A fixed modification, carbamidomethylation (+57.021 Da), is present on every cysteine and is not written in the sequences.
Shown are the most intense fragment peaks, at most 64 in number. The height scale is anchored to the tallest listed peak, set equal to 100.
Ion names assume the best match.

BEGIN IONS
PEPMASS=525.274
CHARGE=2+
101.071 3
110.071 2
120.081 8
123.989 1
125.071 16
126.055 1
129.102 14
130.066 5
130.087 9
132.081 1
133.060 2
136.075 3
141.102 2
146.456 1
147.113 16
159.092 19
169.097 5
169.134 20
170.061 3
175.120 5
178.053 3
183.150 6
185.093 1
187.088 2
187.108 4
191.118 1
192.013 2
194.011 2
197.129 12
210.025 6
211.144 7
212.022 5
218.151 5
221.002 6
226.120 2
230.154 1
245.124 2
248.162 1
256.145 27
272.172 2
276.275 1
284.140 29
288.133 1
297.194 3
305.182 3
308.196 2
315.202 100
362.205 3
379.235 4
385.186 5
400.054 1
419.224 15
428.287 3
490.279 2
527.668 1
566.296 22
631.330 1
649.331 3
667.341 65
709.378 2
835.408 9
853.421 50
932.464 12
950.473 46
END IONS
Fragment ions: 667.341: y7; 853.421: y8; 950.473: y9; 284.140: internal PW; 256.145: internal PW-28; 566.296: y6; 169.134: a2; 159.092: W immonium; 147.113: y1; 419.224: y5; 129.102: y1-18; 197.129: b2; 932.464: y9-18; 835.408: y8-18; 130.087: y1-17; 120.081: F immonium; 385.186: internal PWT; 362.205: y4; 649.331: y7-18; 305.182: y3; 248.162: y2; 288.133: internal WT; 230.154: y2-18; 631.330: b5
Proposed sequence: VPWTFGGGTK
Match probability: 0.99
Formula: C50H72N12O13 | Explained intensity: 63% | Bonds covered: 9 of 9

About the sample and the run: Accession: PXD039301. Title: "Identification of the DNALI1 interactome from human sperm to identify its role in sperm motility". Species: Homo sapiens. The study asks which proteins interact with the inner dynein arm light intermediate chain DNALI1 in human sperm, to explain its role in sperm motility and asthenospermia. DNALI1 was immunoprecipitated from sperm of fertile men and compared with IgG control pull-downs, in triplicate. Sample details: material: sperm; treatment: IgG control immunoprecipitation; extract: immunoprecipitate, in-gel digest. The protease used was trypsin. Recorded on Orbitrap Fusion. The peak lists were processed by MaxQuant, which moves fragments of known charge to their 1+ m/z.